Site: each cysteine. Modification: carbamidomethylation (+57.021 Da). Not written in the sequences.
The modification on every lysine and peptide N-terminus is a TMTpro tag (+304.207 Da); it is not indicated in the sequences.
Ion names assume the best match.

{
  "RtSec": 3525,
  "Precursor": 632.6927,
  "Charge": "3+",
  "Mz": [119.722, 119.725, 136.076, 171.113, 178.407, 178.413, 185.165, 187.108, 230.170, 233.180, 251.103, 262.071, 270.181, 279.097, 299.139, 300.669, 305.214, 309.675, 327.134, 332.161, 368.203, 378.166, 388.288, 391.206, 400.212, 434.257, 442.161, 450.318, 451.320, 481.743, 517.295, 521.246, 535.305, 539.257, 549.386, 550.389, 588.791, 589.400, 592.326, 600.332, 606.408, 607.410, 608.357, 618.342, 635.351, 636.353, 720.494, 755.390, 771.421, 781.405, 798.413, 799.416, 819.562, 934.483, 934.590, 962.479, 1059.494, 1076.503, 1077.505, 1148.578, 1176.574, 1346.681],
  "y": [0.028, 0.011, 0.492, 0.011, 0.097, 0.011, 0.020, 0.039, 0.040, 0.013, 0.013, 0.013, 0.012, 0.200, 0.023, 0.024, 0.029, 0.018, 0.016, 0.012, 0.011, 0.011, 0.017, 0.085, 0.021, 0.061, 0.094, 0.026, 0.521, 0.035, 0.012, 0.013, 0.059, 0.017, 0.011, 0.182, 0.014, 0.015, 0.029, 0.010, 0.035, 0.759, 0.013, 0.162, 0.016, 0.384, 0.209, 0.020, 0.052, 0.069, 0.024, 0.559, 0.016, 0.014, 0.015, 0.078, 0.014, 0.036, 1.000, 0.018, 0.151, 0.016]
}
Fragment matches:
| m/z | ion |
|---|---|
| 136.08 | imm Y |
| 171.11 | int. LG |
| 251.10 | int. YD-CO |
| 270.18 | int. VLG |
| 279.10 | int. YD |
| 299.14 | int. YY-CO |
| 305.21 | whole tag |
| 327.13 | int. YY |
| 378.17 | int. YDV |
| 434.26 | b1 |
| 442.16 | int. YYD |
| 451.32 | y1 |
| 517.30 | b2-H2O |
| 535.31 | b2 |
| 550.39 | y2 |
| 589.40 | y3-H2O |
| 607.41 | y3 |
| 608.36 | a3 |
| 618.34 | b3-H2O |
| 636.35 | b3 |
| 720.49 | y4 |
| 771.42 | a4 |
| 781.41 | b4-H2O |
| 799.42 | b4 |
| 819.56 | y5 |
| 934.48 | a5 |
| 934.59 | y6 |
| 962.48 | b5 |
| 1059.49 | b6-H2O |
| 1077.51 | b6 |
| 1148.58 | a7 |
| 1176.57 | b7 |
| 1346.68 | b9 |
Call: ETTYYDVLGVK (secure)
PTMs: only the fixed ones; Elemental formula: C75[13C]14H140N14[15N]4O26; Mass error: +1.3 ppm; Bond coverage: 10 of 10; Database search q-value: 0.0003; Observed mass: 1895.056 Da

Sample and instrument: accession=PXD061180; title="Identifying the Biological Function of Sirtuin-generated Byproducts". The sample was sourced from Homo sapiens. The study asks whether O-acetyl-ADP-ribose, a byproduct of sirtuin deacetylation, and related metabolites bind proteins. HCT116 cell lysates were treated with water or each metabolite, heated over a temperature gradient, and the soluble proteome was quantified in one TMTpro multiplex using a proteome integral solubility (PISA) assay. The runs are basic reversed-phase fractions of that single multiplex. Sample conditions: strain: HCT116; material: cell lysate; extract: soluble fraction after 48-58 °C heat gradient; multiplexed treatments: water control, O-acetyl-ADP-ribose, ADP-ribose, nicotinamide, NAD, AMP (1 mM each). The digest was prepared with trypsin. The fragmentation method was HCD, and the measurements were made on Orbitrap Fusion Lumos.